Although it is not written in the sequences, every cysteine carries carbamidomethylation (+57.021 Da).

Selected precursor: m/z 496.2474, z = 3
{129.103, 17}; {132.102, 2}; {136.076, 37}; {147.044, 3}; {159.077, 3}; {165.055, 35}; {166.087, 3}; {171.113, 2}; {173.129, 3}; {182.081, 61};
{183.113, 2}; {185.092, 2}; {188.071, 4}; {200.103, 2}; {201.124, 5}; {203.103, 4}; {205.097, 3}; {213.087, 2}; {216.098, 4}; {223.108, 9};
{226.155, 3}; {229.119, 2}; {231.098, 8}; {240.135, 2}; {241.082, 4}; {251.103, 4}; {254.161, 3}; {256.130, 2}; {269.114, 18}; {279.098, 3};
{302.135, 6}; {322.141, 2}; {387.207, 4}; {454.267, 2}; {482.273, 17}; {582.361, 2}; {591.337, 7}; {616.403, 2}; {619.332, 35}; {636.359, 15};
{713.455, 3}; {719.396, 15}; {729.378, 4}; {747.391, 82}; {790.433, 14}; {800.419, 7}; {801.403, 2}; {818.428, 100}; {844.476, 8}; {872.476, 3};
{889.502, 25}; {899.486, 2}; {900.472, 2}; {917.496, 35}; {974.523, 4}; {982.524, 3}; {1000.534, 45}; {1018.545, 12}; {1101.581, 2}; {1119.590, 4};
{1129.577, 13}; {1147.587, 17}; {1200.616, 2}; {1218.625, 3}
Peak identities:
182.081,y1
269.114,y2
254.161,b2
482.273,b4
619.332,b5
747.391,b6
818.428,b7
917.496,b8
1018.545,b9
1147.587,b10
1218.625,b11
251.103,y2-H2O
322.141,y3-H2O
729.378,b6-H2O
800.419,b7-H2O
801.403,b7-NH3
899.486,b8-H2O
900.472,b8-NH3
1000.534,b9-H2O
1129.577,b10-H2O
1200.616,b11-H2O
591.337,a5
719.396,a6
790.433,a7
889.502,a8
1119.590,a10
159.077,internal AS
171.113,internal AV
173.129,internal VT-CO
183.113,internal VT-H2O
200.103,internal QA
201.124,internal VT
203.103,internal TE-CO
213.087,internal TE-H2O
229.119,internal ID
231.098,internal TE
302.135,internal TEA
136.076,immonium Y
Putative peptide: PRIDHQAVTEASY
How sure: likely
Close rivals: RPIDHQAVTEASY - long shot
The peaks leave doubt about the order of one residue pair.
Precursor neutral mass: 1485.720 Da

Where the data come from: The sample was taken from Caenorhabditis elegans. Experimental condition: strain: syp-4::ha(ie29); gfp::cosa-1(meIs8); genotype: HA-tagged SYP-4, GFP-tagged COSA-1; material: meiotic nuclei from germline; time: young adult (48 hours after L1); medium: peptone-enriched nematode growth medium with E. coli OP50; treatment: bait: anti-HA antibody (SYP-4::HA); extract: anti-HA immunoprecipitation, in-gel digestion. The proteins had been digested by chymotrypsin.